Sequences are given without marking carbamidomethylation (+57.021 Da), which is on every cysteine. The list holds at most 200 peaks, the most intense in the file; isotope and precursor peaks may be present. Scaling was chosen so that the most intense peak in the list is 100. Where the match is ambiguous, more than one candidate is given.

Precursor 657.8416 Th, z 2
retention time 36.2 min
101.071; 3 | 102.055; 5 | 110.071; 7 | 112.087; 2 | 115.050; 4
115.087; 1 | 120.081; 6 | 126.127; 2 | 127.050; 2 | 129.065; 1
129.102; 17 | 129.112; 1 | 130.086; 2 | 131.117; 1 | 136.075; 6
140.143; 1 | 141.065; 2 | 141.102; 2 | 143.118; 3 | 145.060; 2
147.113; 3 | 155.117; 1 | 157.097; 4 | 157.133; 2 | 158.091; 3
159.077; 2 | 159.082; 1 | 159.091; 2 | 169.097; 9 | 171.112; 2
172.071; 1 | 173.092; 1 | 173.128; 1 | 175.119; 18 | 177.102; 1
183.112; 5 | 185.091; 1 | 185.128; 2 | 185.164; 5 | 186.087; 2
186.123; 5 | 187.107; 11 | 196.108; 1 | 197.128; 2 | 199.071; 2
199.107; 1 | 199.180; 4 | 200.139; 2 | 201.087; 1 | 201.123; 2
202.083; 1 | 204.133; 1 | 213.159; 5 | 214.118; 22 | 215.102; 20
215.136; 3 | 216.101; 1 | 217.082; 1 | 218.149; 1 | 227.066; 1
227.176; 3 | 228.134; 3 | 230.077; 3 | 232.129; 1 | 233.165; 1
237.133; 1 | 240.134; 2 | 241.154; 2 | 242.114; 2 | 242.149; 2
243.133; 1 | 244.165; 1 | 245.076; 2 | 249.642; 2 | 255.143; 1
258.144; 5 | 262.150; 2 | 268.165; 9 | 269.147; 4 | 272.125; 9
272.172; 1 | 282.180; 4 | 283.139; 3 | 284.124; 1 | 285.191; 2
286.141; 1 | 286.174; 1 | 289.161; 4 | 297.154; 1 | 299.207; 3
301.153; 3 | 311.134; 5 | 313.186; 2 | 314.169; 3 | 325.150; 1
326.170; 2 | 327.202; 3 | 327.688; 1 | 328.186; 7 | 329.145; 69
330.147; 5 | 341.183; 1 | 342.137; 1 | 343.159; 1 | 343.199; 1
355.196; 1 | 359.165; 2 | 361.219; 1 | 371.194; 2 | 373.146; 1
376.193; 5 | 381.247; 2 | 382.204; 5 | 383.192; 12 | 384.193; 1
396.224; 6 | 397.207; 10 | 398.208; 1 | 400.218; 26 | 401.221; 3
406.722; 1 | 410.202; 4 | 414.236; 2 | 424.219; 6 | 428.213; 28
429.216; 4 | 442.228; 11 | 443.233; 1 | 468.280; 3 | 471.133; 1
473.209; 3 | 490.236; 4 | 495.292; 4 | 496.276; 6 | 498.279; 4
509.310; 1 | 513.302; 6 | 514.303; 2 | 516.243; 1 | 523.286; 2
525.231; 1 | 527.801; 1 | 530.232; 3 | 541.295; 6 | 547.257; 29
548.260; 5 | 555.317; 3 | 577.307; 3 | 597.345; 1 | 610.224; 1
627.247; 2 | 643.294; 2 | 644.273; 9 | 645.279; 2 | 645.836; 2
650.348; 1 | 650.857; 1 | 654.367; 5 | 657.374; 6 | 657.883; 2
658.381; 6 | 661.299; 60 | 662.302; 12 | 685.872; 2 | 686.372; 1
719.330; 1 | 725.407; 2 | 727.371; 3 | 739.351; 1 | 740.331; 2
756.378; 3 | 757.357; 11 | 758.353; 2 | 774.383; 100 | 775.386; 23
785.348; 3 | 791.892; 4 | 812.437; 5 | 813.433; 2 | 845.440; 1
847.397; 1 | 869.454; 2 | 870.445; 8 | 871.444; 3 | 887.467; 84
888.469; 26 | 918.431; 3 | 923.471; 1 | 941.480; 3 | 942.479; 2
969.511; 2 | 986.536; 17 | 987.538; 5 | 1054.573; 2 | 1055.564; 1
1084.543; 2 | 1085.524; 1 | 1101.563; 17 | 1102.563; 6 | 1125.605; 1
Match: GGVDVILNGNSNR
Posterior probability: 99%
PTMs: none; Explained intensity: 70%; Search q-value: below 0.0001; Protein: Uncharacterized protein (PTTT1_LOCUS32994, A0A8J9SQQ6); Location: 22-34; Neutral mass: 1313.669 Da; Order not fixed by the main ion series: none
Fragment matches: imm. R-17 = 112.087 | b2 = 115.050 | GV-28 internal = 129.102 | imm. R = 129.112 | GV internal = 157.097 | y1-17 = 158.091 | NG internal = 172.071 | y1 = 175.119 | VI-28 internal = 185.164 | a3 = 186.123 | VD-28 internal = 187.107 | b3-18 = 196.108 | IL-28 internal = 199.180 | LN-28 internal = 200.139 | NS internal = 202.083 | VI internal = 213.159 | b3 = 214.118 | VD internal = 215.102 | IL internal = 227.176 | LN internal = 228.134 | GVD internal = 272.125 | y2 = 289.161 | a4 = 301.153 | b4-18 = 311.134 | VDV internal = 314.169 | DVI internal = 328.186 | b4 = 329.145 | b4 13C = 330.147 | y3-17 = 359.165 | GVDV internal = 371.194 | NGNS internal = 373.146 | y3 = 376.193 | a5 = 400.218 | a5 13C = 401.221 | b5-18 = 410.202 | b5 = 428.213 | b5 13C = 429.216 | y4-17 = 473.209 | y4 = 490.236 | a6 = 513.302 | a6 13C = 514.303 | b6-18 = 523.286 | y5-17 = 530.232 | b6 = 541.295 | y5 = 547.257 | y5 13C = 548.260 | y6-18 = 643.294 | y6-17 = 644.273 | y6-17 13C = 645.279 | y6 = 661.299 | y6 13C = 662.302 | y7-18 = 756.378 | y7-17 = 757.357 | y7 = 774.383 | y7 13C = 775.386 | y8-18 = 869.454 | y8-17 = 870.445 | y8-17 13C = 871.444 | y8 = 887.467 | y8 13C = 888.469 | y9-17 = 969.511 | y9 = 986.536 | y9 13C = 987.538 | y10-17 = 1084.543 | y10 = 1101.563 | y10 13C = 1102.563

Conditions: Derived from Phaeodactylum tricornutum. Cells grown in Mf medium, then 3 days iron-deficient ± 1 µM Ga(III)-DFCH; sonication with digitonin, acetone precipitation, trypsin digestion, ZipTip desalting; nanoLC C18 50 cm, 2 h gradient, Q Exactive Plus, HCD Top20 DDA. Conditions of this sample: material: cells. The digest was prepared with trypsin. Acquisition instrument: Q Exactive Plus.